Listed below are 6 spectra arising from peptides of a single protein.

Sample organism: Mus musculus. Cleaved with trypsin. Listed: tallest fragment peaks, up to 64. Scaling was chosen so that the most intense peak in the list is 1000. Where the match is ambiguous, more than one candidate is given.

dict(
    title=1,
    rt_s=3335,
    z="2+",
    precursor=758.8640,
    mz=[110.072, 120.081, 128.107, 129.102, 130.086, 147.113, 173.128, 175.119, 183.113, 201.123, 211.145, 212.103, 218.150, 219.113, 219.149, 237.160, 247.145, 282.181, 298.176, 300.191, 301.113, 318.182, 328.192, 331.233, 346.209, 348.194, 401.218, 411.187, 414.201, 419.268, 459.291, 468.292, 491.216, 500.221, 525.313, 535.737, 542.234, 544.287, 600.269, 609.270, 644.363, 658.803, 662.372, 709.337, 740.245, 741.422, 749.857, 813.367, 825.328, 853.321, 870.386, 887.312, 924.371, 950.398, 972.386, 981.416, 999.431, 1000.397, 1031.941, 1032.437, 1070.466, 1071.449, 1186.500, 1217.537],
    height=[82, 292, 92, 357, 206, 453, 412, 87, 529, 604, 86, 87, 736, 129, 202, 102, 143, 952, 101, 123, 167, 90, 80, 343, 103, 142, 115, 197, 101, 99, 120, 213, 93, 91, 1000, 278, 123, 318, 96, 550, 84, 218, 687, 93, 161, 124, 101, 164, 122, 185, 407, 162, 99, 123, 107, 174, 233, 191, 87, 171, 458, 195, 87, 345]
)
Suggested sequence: VTVFAEGC(+47.98)HGHLAK (probable, 90%)
Peak assignments: 110.072 is imm(H) | 120.081 is imm(F) | 129.102 is y1-H2O | 130.086 is y1-NH3 | 147.113 is y1 | 173.128 is a2 | 183.113 is b2-H2O | 201.123 is b2 | 218.150 is y2 | 219.113 is int FA | 219.149 is int VF-CO | 247.145 is int VF | 282.181 is b3-H2O | 300.191 is b3 | 318.182 is int VFA | 331.233 is y3 | 348.194 is int TVF | 468.292 is y4 | 491.216 is y9-H2O 2+ | 500.221 is y9 2+ | 525.313 is y5 | 535.737 is y10 2+ | 600.269 is y11-H2O 2+ | 609.270 is y11 2+ | 658.803 is y12 2+ | 662.372 is y6 | 749.857 is precursor-H2O 2+ | 813.367 is y7 | 870.386 is y8 | 981.416 is y9-H2O | 999.431 is y9 | 1070.466 is y10 | 1186.500 is b11 | 1217.537 is y11

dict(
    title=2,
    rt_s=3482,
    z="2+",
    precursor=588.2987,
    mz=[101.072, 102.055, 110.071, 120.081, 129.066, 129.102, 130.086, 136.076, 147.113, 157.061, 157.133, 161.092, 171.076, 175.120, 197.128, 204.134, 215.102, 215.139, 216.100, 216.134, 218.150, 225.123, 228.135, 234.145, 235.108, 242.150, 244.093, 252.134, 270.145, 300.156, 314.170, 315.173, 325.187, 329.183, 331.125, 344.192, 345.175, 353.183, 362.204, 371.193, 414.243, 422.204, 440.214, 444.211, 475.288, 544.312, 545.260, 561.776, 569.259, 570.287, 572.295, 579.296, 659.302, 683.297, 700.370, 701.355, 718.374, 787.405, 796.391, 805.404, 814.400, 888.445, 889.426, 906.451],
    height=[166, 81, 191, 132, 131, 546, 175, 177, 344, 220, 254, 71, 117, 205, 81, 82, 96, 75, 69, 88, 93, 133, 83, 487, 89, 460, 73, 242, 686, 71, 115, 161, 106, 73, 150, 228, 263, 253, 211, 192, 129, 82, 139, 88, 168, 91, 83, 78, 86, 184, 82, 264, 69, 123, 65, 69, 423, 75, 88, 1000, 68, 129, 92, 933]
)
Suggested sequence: (+27.99)-QLTSENLQSK (probable, 90%)
Peak assignments: 101.072 is imm(Q) | 102.055 is imm(E) | 129.066 is a1 | 129.102 is y1-H2O | 130.086 is y1-NH3 | 147.113 is y1 | 157.061 is b1 | 197.128 is int LT-H2O | 215.139 is int LT | 216.100 is int QS | 216.134 is y2-H2O | 228.135 is int NL | 234.145 is y2 | 242.150 is a2 | 244.093 is int EN | 252.134 is b2-H2O | 270.145 is b2 | 329.183 is int LQS | 331.125 is int SEN | 344.192 is y3-H2O | 345.175 is y3-NH3 | 353.183 is b3-H2O | 362.204 is y3 | 371.193 is b3 | 440.214 is b4-H2O | 444.211 is int SENL | 475.288 is y4 | 569.259 is b5-H2O | 579.296 is precursor-H2O 2+ | 683.297 is b6-H2O | 700.370 is y6-H2O | 718.374 is y6 | 796.391 is b7-H2O | 805.404 is y7 | 814.400 is b7 | 888.445 is y8-H2O | 889.426 is y8-NH3 | 906.451 is y8

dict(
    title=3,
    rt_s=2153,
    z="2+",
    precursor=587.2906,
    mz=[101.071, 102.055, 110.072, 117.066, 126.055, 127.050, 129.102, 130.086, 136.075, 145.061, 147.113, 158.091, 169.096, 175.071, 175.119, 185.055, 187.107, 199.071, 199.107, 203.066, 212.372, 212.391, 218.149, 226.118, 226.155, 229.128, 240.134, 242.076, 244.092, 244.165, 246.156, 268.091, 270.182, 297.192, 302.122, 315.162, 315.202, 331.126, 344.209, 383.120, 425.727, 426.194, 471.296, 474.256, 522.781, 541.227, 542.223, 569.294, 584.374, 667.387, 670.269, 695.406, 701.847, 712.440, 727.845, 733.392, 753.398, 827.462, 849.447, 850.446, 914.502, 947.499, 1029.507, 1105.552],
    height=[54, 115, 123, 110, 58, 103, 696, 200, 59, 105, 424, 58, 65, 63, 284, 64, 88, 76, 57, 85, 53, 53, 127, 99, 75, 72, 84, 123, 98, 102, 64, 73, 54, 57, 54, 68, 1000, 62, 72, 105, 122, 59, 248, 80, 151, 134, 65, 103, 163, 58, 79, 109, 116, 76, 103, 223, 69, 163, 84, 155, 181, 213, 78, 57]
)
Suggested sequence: GSDSDQLK(+27.99)PAK (probable, 90%)
Peak assignments: 101.071 is imm(Q) | 117.066 is a2 | 127.050 is b2-H2O | 129.102 is y1-H2O | 130.086 is y1-NH3 | 145.061 is b2 | 147.113 is y1 | 218.149 is y2 | 242.076 is b3-H2O | 297.192 is y3-H2O | 315.202 is y3 | 331.126 is int SDQ | 471.296 is y4 | 584.374 is y5 | 695.406 is y6-NH3 | 712.440 is y6 | 827.462 is y7 | 914.502 is y8 | 1029.507 is y9

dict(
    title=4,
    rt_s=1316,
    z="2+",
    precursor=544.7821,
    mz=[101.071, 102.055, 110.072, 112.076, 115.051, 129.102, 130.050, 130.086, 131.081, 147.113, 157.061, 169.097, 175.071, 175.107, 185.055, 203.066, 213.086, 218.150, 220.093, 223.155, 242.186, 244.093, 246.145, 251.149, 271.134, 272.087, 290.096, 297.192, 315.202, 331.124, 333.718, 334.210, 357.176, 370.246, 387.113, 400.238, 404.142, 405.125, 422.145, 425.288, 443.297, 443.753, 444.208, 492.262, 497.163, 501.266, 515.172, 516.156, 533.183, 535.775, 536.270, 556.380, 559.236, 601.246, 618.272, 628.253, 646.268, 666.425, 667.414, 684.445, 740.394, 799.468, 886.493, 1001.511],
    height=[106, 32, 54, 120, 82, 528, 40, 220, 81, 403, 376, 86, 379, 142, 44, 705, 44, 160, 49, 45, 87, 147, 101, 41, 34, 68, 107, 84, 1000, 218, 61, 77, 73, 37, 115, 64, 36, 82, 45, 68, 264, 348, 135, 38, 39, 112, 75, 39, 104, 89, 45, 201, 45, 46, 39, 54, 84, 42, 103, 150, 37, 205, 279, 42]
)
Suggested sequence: SDSDQLKPAK (confident, 99%)
Peak assignments: 101.071 is imm(Q) | 129.102 is y1-H2O | 130.086 is y1-NH3 | 147.113 is y1 | 169.097 is int PA | 175.071 is a2 | 185.055 is b2-H2O | 203.066 is b2 | 218.150 is y2 | 242.186 is int LK | 244.093 is int DQ | 272.087 is b3-H2O | 290.096 is b3 | 297.192 is y3-H2O | 315.202 is y3 | 331.124 is int SDQ | 334.210 is y6-NH3 2+ | 357.176 is int DQL | 370.246 is int QLK | 387.113 is b4-H2O | 400.238 is y7 2+ | 405.125 is b4 | 425.288 is y4-H2O | 443.297 is y4 | 443.753 is y8 2+ | 444.208 is int SDQL | 492.262 is y9-H2O 2+ | 501.266 is y9 2+ | 515.172 is b5-H2O | 516.156 is b5-NH3 | 533.183 is b5 | 535.775 is precursor-H2O 2+ | 536.270 is precursor-NH3 2+ | 556.380 is y5 | 618.272 is a6 | 628.253 is b6-H2O | 646.268 is b6 | 667.414 is y6-NH3 | 684.445 is y6 | 799.468 is y7 | 886.493 is y8

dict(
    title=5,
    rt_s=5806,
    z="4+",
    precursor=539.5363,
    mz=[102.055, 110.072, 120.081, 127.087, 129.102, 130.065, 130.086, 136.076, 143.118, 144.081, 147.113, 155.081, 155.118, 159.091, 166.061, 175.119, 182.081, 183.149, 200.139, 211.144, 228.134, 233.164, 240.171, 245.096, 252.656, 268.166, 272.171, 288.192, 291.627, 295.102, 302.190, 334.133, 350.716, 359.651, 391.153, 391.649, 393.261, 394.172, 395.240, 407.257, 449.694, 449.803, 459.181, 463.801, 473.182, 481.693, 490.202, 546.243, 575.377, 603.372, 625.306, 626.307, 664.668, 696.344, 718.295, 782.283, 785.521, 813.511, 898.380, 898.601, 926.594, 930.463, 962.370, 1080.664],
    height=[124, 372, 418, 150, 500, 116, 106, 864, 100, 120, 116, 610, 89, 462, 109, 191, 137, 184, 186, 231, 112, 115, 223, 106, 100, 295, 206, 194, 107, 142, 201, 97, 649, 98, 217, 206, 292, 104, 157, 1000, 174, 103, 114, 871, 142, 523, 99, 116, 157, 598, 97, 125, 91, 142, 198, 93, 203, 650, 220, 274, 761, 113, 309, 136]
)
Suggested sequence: HRIPVPILPGLPM(+15.99)NNHGNY (probable, 85%); else HRIPVPILPGLP(+15.99)MNNHGNY (unlikely, 10%)
Peak assignments, assuming the first: 110.072 is imm(H) | 127.087 is int PG-CO | 136.076 is imm(Y) | 155.081 is int PG | 182.081 is y1 | 183.149 is int IP-CO | 211.144 is int IP | 245.096 is int PM(+15.99) | 252.656 is b4 2+ | 268.166 is int LPG | 302.190 is b5 2+ | 350.716 is b6 2+ | 359.651 is y6 2+ | 407.257 is b3 | 449.694 is y8-CH4SO 2+ | 463.801 is b8 2+ | 473.182 is y4-NH3 | 481.693 is y8 2+ | 490.202 is y4 | 575.377 is a5 | 603.372 is b5 | 718.295 is y6 | 813.511 is b7 | 898.380 is y8-CH4SO | 898.601 is a8 | 926.594 is b8 | 962.370 is y8 | 1080.664 is b10

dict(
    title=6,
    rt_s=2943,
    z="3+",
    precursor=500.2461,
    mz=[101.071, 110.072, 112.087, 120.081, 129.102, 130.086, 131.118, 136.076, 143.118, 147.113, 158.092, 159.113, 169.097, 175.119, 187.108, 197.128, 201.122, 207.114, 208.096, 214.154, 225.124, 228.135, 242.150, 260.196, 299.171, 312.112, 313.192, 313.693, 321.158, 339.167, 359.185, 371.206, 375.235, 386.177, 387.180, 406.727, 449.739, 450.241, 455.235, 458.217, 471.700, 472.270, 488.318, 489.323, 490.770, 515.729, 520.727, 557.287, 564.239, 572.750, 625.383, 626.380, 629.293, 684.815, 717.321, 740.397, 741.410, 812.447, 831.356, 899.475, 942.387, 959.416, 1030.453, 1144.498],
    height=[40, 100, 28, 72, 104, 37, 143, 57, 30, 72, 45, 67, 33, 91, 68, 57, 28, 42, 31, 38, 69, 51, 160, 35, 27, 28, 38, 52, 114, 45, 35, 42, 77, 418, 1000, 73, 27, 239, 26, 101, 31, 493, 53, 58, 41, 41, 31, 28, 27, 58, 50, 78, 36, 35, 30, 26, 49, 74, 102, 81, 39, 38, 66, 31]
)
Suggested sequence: LQINAQNC(+57.02)VHC(+71.04)K (probable, 90%)
Peak assignments: 101.071 is imm(Q) | 110.072 is imm(H) | 129.102 is y1-H2O | 130.086 is y1-NH3 | 147.113 is y1 | 214.154 is a2 | 225.124 is b2-NH3 | 242.150 is b2 | 299.171 is int INA | 321.158 is y2 | 458.217 is y3 | 471.700 is y7-NH3 2+ | 515.729 is y8 2+ | 557.287 is y4 | 564.239 is y9-NH3 2+ | 572.750 is y9 2+ | 629.293 is y10 2+ | 684.815 is y11-NH3 2+ | 717.321 is y5 | 831.356 is y6 | 942.387 is y7-NH3 | 959.416 is y7 | 1030.453 is y8 | 1144.498 is y9

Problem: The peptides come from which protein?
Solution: Electron transfer flavoprotein-ubiquinone oxidoreductase, mitochondrial (Etfdh, Q921G7).

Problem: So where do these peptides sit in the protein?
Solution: HRIPVPILPGLPMNNHGNY (153-171), VTVFAEGCHGHLAK (240-253), QLTSENLQSK (416-425), GSDSDQLKPAK (489-499), SDSDQLKPAK (490-499), LQINAQNCVHCK (578-589).

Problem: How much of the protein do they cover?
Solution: 66 of its 616 residues (11%).